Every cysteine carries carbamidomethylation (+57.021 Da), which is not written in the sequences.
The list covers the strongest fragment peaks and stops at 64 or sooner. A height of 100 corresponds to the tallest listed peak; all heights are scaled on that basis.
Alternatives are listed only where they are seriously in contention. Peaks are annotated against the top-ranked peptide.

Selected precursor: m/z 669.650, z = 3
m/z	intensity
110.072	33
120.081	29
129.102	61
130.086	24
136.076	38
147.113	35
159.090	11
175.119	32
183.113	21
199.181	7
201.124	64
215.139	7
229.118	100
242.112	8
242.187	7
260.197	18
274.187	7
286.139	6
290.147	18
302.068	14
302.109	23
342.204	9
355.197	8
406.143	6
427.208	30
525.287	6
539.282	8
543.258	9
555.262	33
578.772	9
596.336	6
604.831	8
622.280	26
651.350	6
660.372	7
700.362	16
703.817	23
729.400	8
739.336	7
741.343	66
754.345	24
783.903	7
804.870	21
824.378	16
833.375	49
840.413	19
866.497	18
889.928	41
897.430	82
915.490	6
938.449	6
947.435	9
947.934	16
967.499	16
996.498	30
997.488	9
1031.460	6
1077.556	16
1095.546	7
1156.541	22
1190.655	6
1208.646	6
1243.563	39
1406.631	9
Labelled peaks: 110.072 H immonium, 136.076 Y immonium, 159.090 W immonium, 175.119 y1, 201.124 a2, 229.118 b2, 286.139 DLG internal, 290.147 y2, 342.204 b3, 427.208 y3, 555.262 y4, 578.772 y9 2+, 622.280 y10 2+, 703.817 y11 2+, 741.343 y5, 754.345 y12 2+, 804.870 y13 2+, 824.378 y14-H2O 2+, 833.375 y14 2+, 840.413 y6, 889.928 y15 2+, 897.430 y7, 947.435 y16 2+, 947.934 y16 2+ isotope, 996.498 y8, 1156.541 y9, 1243.563 y10, 1406.631 y11
Best match: IDLGTTYSCVGVWQHDR
Certainty: 0.99
Modified residues: only the fixed ones
Formula: C87H131N25O28S
Monoisotopic mass: 2005.9316 Da
Observed mass: 2005.928 Da
Peptide ends: one end was not made by the enzyme
Order not shown by the fragments: none

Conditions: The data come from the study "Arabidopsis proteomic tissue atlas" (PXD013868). Species sampled: Arabidopsis thaliana. Recorded for this sample: strain: Columbia-0; genotype: wild type. For digestion, trypsin was used. The instrument in this experiment was Q Exactive HF; ions were fragmented by HCD.